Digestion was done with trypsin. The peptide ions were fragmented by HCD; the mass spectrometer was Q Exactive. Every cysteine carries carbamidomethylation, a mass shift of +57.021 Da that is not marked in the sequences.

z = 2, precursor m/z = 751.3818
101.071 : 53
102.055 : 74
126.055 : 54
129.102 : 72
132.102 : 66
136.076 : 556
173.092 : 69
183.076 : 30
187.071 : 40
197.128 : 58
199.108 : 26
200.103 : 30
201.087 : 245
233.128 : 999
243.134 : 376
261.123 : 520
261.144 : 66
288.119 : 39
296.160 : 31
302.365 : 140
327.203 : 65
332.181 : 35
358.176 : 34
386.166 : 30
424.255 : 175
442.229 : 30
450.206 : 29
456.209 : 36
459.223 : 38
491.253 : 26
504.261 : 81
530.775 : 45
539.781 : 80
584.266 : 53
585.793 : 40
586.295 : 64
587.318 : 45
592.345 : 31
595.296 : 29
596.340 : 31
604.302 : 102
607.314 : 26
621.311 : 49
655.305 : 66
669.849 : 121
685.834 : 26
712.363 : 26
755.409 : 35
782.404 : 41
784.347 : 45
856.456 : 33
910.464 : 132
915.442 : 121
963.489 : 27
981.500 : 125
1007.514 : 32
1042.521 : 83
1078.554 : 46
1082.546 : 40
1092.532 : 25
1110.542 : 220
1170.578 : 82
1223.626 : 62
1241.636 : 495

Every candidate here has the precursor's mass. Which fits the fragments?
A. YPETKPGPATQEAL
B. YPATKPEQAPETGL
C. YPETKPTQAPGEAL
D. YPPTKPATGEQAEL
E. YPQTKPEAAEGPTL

YPPTKPATGEQAEL (D). Ion types: b and y; matched: 10 for A, 9 for B, 9 for C, 16 for D and 7 for E.

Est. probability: 99%
Peaks accounted for:
- 132.10: y1+
- 261.14: y2+
- 332.18: y3+
- 915.44: y9+
- 669.85: y13++
- 261.12: b2+
- 358.18: b3+
- 459.22: b4+
- 587.32: b5+
- 755.41: b7+
- 856.46: b8+
- 1042.52: b10+
- 1170.58: b11+
- 585.79: b11++
- 621.31: b12++
- 685.83: b13++
- 243.13: y2-H2O+
- 442.23: y4-H2O+
- 233.13: a2+
- 173.09: int AT
- 183.08: int AE-H2O
- 187.07: int GE
- 199.11: int PT
- 200.10: int QA
- 201.09: int AE
- 288.12: int TGE
- 296.16: int PPT
- 327.20: int PTK
- 386.17: int GEQA
- 424.26: int PPTK
- 456.21: int PATGE
- 584.27: int PATGEQ
- 592.35: int PPTKPA
- 596.34: int PTKPAT
- 101.07: immonium Q
- 102.06: immonium E
- 136.08: immonium Y